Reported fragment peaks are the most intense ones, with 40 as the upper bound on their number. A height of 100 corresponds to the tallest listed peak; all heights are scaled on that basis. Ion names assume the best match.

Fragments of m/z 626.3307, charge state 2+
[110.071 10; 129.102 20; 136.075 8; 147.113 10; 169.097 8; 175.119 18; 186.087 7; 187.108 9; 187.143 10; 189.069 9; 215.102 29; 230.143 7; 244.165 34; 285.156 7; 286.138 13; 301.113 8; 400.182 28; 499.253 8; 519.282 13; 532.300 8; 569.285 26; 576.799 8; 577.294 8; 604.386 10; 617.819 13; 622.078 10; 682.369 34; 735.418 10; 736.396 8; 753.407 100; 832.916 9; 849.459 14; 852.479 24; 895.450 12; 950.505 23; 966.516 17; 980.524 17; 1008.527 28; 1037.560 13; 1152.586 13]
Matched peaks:
  175.119 y1 +R
  569.285 y4 +YCK
  682.369 y5 +L
  753.407 y6 +A
  852.479 y7 +V
  966.516 y8 +N
  1037.560 y9 +A
  519.282 y9++
  1152.586 y10 +D
  576.799 y10++
  215.102 b2 +VD
  286.138 b3 +A
  400.182 b4 +N
  499.253 b5 +V
  187.108 a2
  617.819 p-NH3++
  186.087 int. AN
  285.156 int. ANV
  301.113 int. DAN
  136.075 immonium Y
Hits:
  VDANVALYCKR: 99%
PTMs: none; Molecular formula: C54H90N16O16S; Calculated mass: 1250.6441 Da; Cleavages seen: 8 of 10; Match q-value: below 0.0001; Organism: Akkermansia muciniphila; Precursor neutral mass: 1250.647 Da; Stretches of unproven order: Y8-K10

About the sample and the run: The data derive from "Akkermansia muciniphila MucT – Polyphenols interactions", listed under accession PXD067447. The sample analysed here came from Akkermansia muciniphila ATCC BAA-835. Sample details: strain: MucT (ATCC BAA-835); material: cells; medium: basal medium; treatment: vehicle control; time: 12 h. Digestion of the proteins employed trypsin. Which instrument and fragmentation? Orbitrap Exploris 480 and HCD.